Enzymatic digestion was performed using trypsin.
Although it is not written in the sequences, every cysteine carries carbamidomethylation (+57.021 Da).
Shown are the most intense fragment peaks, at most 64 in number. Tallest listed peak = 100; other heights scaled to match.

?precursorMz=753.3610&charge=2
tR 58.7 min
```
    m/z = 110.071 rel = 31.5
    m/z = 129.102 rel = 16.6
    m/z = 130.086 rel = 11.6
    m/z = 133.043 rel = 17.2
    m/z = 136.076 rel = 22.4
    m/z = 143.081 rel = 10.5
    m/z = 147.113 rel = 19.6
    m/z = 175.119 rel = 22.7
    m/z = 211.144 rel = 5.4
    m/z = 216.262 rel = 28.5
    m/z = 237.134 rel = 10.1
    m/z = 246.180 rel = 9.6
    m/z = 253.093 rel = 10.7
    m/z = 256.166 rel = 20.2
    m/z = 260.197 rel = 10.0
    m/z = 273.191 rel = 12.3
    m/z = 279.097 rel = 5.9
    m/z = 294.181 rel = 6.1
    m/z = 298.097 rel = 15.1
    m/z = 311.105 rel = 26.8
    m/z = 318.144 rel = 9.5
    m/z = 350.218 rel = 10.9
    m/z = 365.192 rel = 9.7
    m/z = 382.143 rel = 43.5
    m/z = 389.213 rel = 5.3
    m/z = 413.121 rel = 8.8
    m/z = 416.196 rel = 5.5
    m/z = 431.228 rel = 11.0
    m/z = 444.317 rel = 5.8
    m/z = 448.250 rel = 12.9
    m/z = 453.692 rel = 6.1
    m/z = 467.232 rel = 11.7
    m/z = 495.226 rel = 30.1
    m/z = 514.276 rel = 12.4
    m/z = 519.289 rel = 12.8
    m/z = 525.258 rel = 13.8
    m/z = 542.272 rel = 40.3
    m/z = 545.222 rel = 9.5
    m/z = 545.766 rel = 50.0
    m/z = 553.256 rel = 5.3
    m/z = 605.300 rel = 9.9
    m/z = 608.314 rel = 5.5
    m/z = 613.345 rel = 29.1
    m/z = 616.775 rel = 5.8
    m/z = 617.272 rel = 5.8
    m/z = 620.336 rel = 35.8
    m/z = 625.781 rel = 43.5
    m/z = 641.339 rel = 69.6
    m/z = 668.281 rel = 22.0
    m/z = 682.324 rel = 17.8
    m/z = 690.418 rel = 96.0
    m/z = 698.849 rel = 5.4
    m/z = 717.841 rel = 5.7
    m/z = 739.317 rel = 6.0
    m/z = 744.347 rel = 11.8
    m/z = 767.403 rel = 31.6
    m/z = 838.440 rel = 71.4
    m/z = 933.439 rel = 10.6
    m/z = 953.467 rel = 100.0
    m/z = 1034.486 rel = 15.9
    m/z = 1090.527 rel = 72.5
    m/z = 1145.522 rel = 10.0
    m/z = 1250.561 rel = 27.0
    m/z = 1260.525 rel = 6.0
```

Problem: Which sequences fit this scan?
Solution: AALCHDAFTATATR
Probability: 99%
Other possibilities: none in contention

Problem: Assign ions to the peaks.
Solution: 175.119 [y1], 448.250 [y4], 519.289 [y5], 620.336 [y6], 767.403 [y7], 838.440 [y8], 953.467 [y9], 1090.527 [y10], 545.766 [y10(2+)], 1250.561 [y11], 625.781 [y11(2+)], 682.324 [y12(2+)], 717.841 [y13(2+)], 143.081 [b2], 256.166 [b3], 416.196 [b4], 553.256 [b5], 668.281 [b6], 739.317 [b7], 431.228 [y4-NH3], 616.775 [y11-H2O(2+)], 617.272 [y11-NH3(2+)], 525.258 [a5], 253.093 [int(HD)], 298.097 [int(CH)], 413.121 [int(CHD)], 110.071 [imm(H)], 133.043 [imm(C(cam))]